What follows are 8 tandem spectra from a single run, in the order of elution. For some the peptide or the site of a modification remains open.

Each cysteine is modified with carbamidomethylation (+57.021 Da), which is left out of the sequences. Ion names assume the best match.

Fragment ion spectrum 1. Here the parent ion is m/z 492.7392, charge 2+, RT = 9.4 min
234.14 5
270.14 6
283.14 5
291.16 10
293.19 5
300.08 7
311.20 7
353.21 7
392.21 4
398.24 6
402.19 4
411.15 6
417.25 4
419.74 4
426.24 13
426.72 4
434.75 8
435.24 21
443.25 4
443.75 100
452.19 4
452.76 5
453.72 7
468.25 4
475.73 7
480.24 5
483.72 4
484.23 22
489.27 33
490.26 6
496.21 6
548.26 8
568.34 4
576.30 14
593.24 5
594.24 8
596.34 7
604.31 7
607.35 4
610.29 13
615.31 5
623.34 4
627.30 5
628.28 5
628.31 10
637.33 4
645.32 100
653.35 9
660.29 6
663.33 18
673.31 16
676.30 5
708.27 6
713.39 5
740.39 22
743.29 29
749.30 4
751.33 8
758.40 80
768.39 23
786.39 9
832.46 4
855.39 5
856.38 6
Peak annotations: 234.14 (y2), 291.16 (y3), 392.21 (y4), 489.27 (y5), 576.30 (y6), 743.29 (y7), 856.38 (y8), 496.21 (b4), 751.33 (b7), 645.32 (y7-H3PO4), 758.40 (y8-H3PO4), 311.20 (b3-H3PO4), 398.24 (b4-H3PO4), 596.34 (b6-H3PO4), 676.30 (b6-H2O), 653.35 (b7-H3PO4), 740.39 (b8-H3PO4), 443.75 (prec-H3PO4^2), 483.72 (prec-H2O^2), 484.23 (prec-NH3^2)
Proposed peptides:
* KIS(ph)SPTGSK (confidence 80%)
* KISS(ph)PTGSK (confidence 20%)

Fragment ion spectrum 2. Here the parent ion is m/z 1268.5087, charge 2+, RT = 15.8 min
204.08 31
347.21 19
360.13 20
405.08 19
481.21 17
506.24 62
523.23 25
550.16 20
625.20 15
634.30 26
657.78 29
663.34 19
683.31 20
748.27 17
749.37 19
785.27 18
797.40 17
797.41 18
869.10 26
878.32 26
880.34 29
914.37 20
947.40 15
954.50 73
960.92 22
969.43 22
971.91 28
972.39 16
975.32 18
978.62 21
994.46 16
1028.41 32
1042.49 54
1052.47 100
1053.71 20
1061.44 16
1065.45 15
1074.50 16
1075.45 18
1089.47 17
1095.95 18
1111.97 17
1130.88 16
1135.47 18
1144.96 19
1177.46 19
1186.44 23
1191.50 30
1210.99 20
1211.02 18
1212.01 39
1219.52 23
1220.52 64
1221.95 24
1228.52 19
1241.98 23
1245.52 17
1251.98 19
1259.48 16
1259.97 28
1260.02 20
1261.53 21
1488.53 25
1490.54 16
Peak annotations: 506.24 (y4), 634.30 (y5), 1210.99 (y21^2), 878.32 (b8), 1135.47 (b11), 1089.47 (y9-NH3), 1061.44 (b10-NH3), 1186.44 (b21-H2O^2), 1219.52 (prec-H3PO4^2), 1259.48 (prec-H2O^2), 1260.02 (prec-NH3^2), 1259.97 (prec-H2O^2 M+1)
Proposed peptides:
* DTTSDKDDSLGS(ph)QQTNEQCAQK (confidence 30%)
* DTTSDKDDS(ph)LGSQQTNEQCAQK (confidence 15%)
* DTTSDKDDSLGSQQT(ph)NEQCAQK (confidence 5%)

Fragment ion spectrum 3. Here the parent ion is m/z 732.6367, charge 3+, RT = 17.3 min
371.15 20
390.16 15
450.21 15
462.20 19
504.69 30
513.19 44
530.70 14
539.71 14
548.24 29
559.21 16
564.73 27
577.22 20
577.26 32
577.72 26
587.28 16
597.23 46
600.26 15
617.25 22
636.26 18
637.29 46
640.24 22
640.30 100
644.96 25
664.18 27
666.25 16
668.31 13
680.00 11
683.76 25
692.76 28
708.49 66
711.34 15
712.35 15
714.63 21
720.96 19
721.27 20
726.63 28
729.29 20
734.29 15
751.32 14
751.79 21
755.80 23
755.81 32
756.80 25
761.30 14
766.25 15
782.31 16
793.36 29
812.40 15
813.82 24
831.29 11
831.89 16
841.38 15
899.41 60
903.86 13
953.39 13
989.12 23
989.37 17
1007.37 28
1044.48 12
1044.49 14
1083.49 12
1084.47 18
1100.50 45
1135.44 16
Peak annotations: 640.30 (y6), 711.34 (y7), 812.40 (y8), 899.41 (y9), 450.21 (y9^2), 1100.50 (y12), 513.19 (b9^2), 577.22 (b11^2), 692.76 (b14^2), 903.86 (b18^2), 1083.49 (y12-NH3), 577.26 (y13-H2O^2), 1007.37 (b9-H2O), 539.71 (b10-H2O^2), 1135.44 (b11-H2O), 597.23 (b12-NH3^2), 600.26 (b13-H3PO4^2), 640.24 (b13-H2O^2), 683.76 (b14-H2O^2), 734.29 (b15-H2O^2), 813.82 (b17-NH3^2), 726.63 (prec-H2O^3), 577.72 (b11^2 M+1)
Proposed peptides:
* EDKS(ph)PETGTAGGSSTASYSAGR (confidence 80%)
* EDKSPET(ph)GTAGGSSTASYSAGR (confidence 5%)

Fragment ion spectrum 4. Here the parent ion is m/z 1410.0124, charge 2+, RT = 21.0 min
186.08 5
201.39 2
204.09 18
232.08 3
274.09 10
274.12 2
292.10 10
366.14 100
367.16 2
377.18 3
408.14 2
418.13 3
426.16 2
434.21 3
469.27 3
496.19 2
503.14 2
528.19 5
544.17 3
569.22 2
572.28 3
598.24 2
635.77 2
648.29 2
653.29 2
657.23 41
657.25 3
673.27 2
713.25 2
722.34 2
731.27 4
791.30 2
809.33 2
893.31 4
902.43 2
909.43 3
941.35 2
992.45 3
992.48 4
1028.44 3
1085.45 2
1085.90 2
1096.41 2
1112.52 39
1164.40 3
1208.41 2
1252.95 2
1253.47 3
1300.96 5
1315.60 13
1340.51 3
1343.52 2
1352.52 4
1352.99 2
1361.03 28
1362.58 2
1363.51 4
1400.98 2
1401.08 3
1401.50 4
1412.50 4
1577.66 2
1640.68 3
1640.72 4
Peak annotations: 434.21 (y3), 1164.40 (y19^2), 1300.96 (y22^2), 809.33 (b8), 791.30 (y13-H3PO4^2), 1361.03 (prec-H3PO4^2), 1400.98 (prec-H2O^2), 1401.50 (prec-NH3^2)
Proposed peptides:
* AFGESSTESDEEEEEGCGHT(ph)HCVR (confidence 45%)
* AFGESSTES(ph)DEEEEEGCGHTHCVR (confidence 10%)

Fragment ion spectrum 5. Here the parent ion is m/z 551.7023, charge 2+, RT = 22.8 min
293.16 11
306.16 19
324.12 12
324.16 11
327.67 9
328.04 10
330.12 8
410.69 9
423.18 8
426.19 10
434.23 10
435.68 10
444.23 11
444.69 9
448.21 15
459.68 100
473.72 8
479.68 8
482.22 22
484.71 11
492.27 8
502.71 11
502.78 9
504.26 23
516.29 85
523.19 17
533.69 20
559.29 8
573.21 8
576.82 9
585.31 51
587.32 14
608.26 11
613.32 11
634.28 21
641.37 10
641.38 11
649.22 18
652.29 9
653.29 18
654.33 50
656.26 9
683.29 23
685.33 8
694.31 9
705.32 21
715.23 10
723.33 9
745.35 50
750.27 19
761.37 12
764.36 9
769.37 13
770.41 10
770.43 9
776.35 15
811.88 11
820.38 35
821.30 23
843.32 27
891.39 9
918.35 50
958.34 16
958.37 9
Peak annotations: 306.16 (y2), 516.29 (y4), 683.29 (y5), 843.32 (y6), 958.34 (y7), 479.68 (y7^2), 523.19 (y8^2), 585.31 (y5-H3PO4), 293.16 (y5-H3PO4^2), 745.35 (y6-H3PO4), 502.71 (prec-H3PO4^2)
Proposed peptides:
* GSDCS(ph)PIMR (confidence 99%)
Mass error: -7.6 ppm

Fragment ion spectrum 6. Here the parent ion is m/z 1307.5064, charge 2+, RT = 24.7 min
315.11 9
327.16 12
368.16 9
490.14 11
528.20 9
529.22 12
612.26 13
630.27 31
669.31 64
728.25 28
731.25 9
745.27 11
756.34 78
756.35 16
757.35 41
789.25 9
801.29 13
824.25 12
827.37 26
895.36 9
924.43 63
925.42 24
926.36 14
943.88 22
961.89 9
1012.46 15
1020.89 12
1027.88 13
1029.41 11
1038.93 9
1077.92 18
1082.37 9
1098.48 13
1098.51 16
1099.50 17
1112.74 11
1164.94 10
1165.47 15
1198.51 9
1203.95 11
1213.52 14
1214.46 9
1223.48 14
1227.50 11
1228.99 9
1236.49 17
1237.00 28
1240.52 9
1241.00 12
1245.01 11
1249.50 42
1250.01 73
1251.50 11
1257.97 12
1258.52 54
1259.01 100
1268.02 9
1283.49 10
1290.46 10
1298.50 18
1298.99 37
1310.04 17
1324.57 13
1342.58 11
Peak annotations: 669.31 (y5), 756.34 (y6), 827.37 (y7), 924.43 (y8), 1098.51 (y10), 1213.52 (y11), 1342.58 (y12), 895.36 (y16^2), 943.88 (y17^2), 1077.92 (y19^2), 1214.46 (y22^2), 1257.97 (y23^2), 728.25 (b7), 1324.57 (y12-H2O), 1165.47 (y22-H3PO4^2), 327.16 (b4-H2O), 630.27 (b7-H3PO4), 1258.52 (prec-H3PO4^2), 1298.50 (prec-H2O^2), 1298.99 (prec-NH3^2), 315.11 (PCG internal), 1259.01 (prec-H3PO4^2 M+1)
Proposed peptides:
* VSTGDTS(ph)PCGTEEDSSPASPMHER (confidence 80%)
* VSTGDT(ph)SPCGTEEDSSPASPMHER (confidence 15%)

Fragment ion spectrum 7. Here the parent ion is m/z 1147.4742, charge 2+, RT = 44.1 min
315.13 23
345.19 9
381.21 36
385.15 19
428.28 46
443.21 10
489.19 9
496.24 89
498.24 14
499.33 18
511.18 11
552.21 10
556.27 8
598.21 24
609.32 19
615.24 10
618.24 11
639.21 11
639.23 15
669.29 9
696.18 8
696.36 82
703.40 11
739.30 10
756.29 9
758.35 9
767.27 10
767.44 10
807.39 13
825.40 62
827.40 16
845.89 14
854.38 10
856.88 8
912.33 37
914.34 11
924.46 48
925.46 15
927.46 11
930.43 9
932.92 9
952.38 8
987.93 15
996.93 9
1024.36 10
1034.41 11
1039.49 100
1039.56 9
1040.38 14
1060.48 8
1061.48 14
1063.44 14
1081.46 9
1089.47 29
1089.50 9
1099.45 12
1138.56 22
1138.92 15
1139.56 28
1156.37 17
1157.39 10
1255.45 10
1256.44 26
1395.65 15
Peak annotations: 381.21 (y3), 496.24 (y4), 609.32 (y5), 696.36 (y6), 825.40 (y7), 924.46 (y8), 1039.49 (y9), 1138.56 (y10), 1395.65 (y12), 315.13 (b3), 489.19 (b5), 1156.37 (b10), 1255.45 (b11), 807.39 (y7-H2O), 854.38 (y15-H3PO4^2), 443.21 (VDVE internal), 1139.56 (y10 M+1)
Proposed peptides:
* GQESSS(ph)DQEQVDVESIDFSK (confidence 95%)
Mass error: +2.9 ppm

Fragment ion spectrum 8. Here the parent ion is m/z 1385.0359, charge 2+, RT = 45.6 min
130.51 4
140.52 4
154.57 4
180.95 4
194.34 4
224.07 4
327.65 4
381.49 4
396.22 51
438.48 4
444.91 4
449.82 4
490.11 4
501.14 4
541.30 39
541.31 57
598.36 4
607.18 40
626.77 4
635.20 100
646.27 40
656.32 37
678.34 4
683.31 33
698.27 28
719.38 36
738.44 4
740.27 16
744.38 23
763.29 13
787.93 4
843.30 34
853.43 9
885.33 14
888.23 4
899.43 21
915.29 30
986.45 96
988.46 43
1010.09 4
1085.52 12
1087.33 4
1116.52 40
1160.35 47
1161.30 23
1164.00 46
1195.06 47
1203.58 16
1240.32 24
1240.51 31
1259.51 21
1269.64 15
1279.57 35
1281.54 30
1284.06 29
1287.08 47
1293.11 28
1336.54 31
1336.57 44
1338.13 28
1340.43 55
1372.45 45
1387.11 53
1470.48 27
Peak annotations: 541.31 (y5), 656.32 (y6), 899.43 (y8), 986.45 (y9), 1085.52 (y10), 1470.48 (b12), 635.20 (b6-H3PO4), 763.29 (b7-H3PO4), 1160.35 (b10-H3PO4), 1240.32 (b10-H2O)
Proposed peptides:
* YDS(ph)DGDKS(ph)DDLVVDVSNEDPATPR (confidence 90%)
Mass error: -6.0 ppm

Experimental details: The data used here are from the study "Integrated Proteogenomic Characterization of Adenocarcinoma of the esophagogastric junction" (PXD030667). Species: Homo sapiens. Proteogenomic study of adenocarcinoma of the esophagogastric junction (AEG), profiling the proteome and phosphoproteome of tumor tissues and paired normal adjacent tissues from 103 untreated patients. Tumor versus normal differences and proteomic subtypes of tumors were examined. Proteins were cut into peptides with trypsin. Tandem mass spectra were obtained on autoflex.